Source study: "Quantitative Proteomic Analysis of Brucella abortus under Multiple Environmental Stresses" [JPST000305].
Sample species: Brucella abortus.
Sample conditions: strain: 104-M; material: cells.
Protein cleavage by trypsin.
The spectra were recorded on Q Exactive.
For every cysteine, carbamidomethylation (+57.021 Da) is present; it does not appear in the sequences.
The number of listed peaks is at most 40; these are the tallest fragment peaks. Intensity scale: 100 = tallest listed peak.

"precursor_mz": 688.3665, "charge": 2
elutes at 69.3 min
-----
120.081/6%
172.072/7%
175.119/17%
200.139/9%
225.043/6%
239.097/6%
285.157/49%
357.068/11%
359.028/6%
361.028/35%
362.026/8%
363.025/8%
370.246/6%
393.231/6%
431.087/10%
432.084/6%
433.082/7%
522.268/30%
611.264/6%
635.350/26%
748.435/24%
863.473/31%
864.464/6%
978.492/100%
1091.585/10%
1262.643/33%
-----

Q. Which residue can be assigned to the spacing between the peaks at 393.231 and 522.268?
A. The two peaks differ by 129.037; this matches glutamate (E), residue mass 129.043.

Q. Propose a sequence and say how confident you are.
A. IGNIDDLIEFAR - 0.99

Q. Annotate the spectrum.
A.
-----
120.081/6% imm. F
172.072/7% internal-GN
175.119/17% y1
200.139/9% ?
225.043/6% ?
239.097/6% ?
285.157/49% b3
357.068/11% ?
359.028/6% ?
361.028/35% ?
362.026/8% ?
363.025/8% ?
370.246/6% ?
393.231/6% y3
431.087/10% ?
432.084/6% ?
433.082/7% ?
522.268/30% y4
611.264/6% b6-17
635.350/26% y5
748.435/24% y6
863.473/31% y7
864.464/6% ?
978.492/100% y8
1091.585/10% y9
1262.643/33% y11
-----

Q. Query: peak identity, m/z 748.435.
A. The m/z 748.435 peak is y6, meaning the last 6 residues (LIEFAR), charge 1+.

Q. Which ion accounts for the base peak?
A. The identity of the m/z 978.492 peak is y8: the last 8 residues (DDLIEFAR), charge 1+.

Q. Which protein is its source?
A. Bacterial sugar transferase (BruAb1_0796, Q57DX0), residues 234 to 245.